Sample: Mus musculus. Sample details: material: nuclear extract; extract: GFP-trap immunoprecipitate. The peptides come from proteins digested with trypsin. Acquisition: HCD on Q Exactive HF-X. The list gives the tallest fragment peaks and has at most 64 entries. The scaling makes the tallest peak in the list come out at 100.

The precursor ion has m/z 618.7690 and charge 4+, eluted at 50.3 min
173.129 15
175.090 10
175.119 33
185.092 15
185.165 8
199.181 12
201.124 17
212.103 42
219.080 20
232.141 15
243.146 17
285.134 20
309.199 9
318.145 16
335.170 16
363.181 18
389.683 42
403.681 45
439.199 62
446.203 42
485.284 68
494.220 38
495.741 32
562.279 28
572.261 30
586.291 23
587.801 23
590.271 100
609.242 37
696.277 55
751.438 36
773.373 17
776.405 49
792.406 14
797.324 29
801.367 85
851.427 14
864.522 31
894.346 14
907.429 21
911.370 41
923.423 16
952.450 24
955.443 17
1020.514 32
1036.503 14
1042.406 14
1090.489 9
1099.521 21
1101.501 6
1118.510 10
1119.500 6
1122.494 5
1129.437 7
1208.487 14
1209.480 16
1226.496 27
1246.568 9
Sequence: RNSMTPNPGYQPSMNTSDMMGR
Probability: 99%
Monoisotopic mass: 2471.0450 Da | Precursor mass error: +0.8 ppm | Explained intensity: 52% | Bond coverage: 15 of 21 | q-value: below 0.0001
Peak identities: y1 at 175.12, PS internal at 185.09, PN internal at 212.10, SM internal at 219.08, y2 at 232.14, PGY internal at 318.15, y3 at 363.18, PGYQ internal at 446.20, y4 at 494.22, a5 at 562.28, b5-H2O at 572.26, b5 at 590.27, y5 at 609.24, y6 at 696.28, a7 at 773.37, y7 at 797.32, b7 at 801.37, y8-NH3 at 894.35, y8 at 911.37, b9 at 955.44, y9 at 1042.41, b10 at 1118.51, y10 at 1129.44, y11-H2O at 1208.49, y11-NH3 at 1209.48, y11 at 1226.50, b11 at 1246.57